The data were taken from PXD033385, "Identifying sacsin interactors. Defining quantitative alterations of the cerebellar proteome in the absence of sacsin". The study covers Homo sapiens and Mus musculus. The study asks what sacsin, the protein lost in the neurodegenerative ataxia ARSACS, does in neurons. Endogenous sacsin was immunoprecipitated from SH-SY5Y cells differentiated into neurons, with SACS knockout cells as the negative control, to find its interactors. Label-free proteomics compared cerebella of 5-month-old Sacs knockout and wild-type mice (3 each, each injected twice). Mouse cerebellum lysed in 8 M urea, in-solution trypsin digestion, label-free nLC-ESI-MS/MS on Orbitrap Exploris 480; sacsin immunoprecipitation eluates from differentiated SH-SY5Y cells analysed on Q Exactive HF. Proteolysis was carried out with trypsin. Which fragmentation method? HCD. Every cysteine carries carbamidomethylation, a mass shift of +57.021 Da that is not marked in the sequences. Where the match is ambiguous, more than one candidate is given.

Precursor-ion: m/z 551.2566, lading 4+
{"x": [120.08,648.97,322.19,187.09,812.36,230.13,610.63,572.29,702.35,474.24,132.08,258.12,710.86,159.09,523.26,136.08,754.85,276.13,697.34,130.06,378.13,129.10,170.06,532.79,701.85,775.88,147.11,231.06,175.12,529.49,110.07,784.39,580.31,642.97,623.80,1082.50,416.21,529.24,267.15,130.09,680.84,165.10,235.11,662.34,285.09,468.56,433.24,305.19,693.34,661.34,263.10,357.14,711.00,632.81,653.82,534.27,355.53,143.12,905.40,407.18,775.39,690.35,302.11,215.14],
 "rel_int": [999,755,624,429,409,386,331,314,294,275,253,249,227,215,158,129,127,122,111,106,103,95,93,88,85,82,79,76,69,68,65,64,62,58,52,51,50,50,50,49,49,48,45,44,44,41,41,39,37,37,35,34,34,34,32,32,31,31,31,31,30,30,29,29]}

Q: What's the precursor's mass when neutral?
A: In daltons, 2200.997, from (m/z − 1.00728) × 4.

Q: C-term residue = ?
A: The residue is arginine (R).

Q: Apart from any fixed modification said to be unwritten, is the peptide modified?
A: No.

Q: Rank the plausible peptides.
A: AWDDFFPGSDRFARPDFR (99%)

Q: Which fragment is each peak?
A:
m/z 120.08: imm. F
m/z 159.09: imm. W
m/z 175.12: y1
m/z 230.13: a2
m/z 231.06: int(DD)
m/z 235.11: int(DF-CO)
m/z 258.12: b2
m/z 263.10: int(DF)
m/z 302.11: int(WD)
m/z 322.19: y2
m/z 355.53: y8³⁺
m/z 357.14: int(PGSD)
m/z 378.13: int(DDF)
m/z 474.24: y12³⁺
m/z 523.26: y13³⁺
m/z 532.79: y8²⁺
m/z 534.27: y4
m/z 572.29: y14³⁺
m/z 610.63: y15³⁺
m/z 648.97: y16³⁺
m/z 653.82: y11-NH3²⁺
m/z 662.34: y11²⁺
m/z 701.85: y12-H2O²⁺
m/z 702.35: y12-NH3²⁺
m/z 710.86: y12²⁺
m/z 711.00: y17³⁺
m/z 775.88: y13-NH3²⁺
m/z 784.39: y13²⁺

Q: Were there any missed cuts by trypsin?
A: The missed-cleavage count is 1, with no cut after R11.

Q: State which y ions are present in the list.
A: y1, y2, y4, y8, y11, y12, y13, y14, y15, y16 and y17.

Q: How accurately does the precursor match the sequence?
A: Calculated m/z: 551.2592; error: -4.8 ppm.